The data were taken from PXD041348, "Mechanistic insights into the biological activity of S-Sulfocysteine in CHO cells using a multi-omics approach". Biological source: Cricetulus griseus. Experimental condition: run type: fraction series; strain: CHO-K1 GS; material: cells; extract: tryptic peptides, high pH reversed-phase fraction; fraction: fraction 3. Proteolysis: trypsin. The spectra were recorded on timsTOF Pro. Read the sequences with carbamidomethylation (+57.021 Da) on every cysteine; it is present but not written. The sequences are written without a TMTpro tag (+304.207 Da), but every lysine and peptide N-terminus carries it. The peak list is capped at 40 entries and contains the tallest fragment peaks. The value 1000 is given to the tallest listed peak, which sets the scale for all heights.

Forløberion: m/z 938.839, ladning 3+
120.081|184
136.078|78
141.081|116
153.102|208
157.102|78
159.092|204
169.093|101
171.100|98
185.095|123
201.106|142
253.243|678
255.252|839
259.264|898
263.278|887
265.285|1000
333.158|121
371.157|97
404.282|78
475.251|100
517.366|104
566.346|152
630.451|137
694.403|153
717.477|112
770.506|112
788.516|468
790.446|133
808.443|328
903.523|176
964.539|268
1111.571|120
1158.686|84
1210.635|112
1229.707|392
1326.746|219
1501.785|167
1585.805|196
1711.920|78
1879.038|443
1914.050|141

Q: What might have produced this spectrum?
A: VIISAPSADAPMFVM(+15.99)GVNQDK
Match confidence: confident, 99%
Alternatives: nothing close

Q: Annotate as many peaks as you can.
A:
120.081  Imm-F
371.157  internal PSAD
404.282  b(1)
517.366  b(2)
566.346  y(2)
630.451  b(3)
694.403  y(3)
717.477  b(4)
770.506  b(5)-H2O
788.516  b(5)
790.446  y(4)-H2O
808.443  y(4)
964.539  y(6)
1111.571  y(7)
1158.686  b(9)
1210.635  y(8)
1229.707  b(10)
1326.746  b(11)
1585.805  y(11)

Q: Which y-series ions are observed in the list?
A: y2, y3, y4, y6, y7, y8 and y11.

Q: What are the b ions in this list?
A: b1, b2, b3, b4, b5, b9, b10 and b11.

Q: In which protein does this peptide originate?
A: Glyceraldehyde-3-phosphate dehydrogenase (GAPDH, P17244), residues 117 to 137; the same sequence is also encoded elsewhere (other genes: 7).

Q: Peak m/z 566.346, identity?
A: The identity of the m/z 566.346 peak is y(2): the last 2 residues (DK), charge 1+.